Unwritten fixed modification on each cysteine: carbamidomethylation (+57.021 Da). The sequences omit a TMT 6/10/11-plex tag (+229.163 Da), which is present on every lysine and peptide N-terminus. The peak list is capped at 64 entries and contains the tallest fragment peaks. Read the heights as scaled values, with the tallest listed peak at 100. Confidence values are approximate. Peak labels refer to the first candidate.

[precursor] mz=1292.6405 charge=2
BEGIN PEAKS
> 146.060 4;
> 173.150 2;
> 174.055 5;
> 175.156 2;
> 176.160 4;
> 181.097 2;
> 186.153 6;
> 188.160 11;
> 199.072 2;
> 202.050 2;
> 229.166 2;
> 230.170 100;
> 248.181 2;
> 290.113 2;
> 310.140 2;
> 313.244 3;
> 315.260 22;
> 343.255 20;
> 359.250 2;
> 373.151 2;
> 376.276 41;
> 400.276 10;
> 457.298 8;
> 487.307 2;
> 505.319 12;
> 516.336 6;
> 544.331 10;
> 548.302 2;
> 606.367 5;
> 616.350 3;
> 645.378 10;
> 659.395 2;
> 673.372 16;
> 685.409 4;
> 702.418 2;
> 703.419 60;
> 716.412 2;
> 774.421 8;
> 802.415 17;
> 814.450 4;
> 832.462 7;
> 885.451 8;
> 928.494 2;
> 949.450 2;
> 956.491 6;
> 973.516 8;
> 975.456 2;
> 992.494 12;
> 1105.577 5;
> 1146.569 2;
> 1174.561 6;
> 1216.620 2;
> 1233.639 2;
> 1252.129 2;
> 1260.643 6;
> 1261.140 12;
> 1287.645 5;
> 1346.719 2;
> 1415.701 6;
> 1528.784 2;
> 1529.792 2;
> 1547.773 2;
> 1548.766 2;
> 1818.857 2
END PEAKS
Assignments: [(230.170, "whole tag"), (290.113, "AW(diox) internal"), (315.260, "a1"), (343.255, "b1"), (359.250, "y1-NH3"), (376.276, "y1"), (400.276, "b2"), (457.298, "b3"), (487.307, "y2-H2O"), (505.319, "y2"), (516.336, "a4"), (544.331, "b4"), (606.367, "y3"), (645.378, "a5"), (673.372, "b5"), (685.409, "y4-H2O"), (703.419, "y4"), (774.421, "a6"), (802.415, "b6"), (814.450, "y5-H2O"), (832.462, "y5"), (885.451, "b7-CH4SO"), (949.450, "b7"), (956.491, "b8-CH4SO"), (992.494, "y6"), (1105.577, "y7"), (1174.561, "b9-CH4SO"), (1216.620, "y8-NH3"), (1233.639, "y8"), (1260.643, "p-CH4SO^2"), (1261.140, "p-CH4SO^2 iso1"), (1287.645, "b10-CH4SO"), (1346.719, "y9"), (1415.701, "b11-CH4SO"), (1528.784, "b12-CH4SO"), (1529.792, "b12-CH4SO iso1"), (1547.773, "y10-NH3"), (1548.766, "y10-NH3 iso1")]
Matches:
  IGGSEEM(ox)AW(diox)LQICEPTEK, 0.90
Mods: oxidation on M7 and dioxidation on W9; Calculated mass: 2583.2602 Da; Precursor mass error: +2.4 ppm; Explained intensity: 85%; Backbone bonds with an ion: 16 of 17; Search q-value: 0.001; Source protein: Myomesin 2 (Myom2, Q14BI5); Residues: 1279-1296; Species: Mus musculus; Neutral mass: 2583.266 Da

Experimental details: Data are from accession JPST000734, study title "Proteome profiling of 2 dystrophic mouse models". Sample species: Mus musculus. Conditions of this sample: strain: C57BL/6 background; material: tibialis anterior muscle; health: mixed: healthy and Duchenne muscular dystrophy models; time: 16 weeks of age; multiplexed genotypes: wild type, mdx, mdx52 (3 mice each); fraction: IEF fraction 26. Proteins were digested with trypsin. Data were collected with HCD fragmentation on Q Exactive.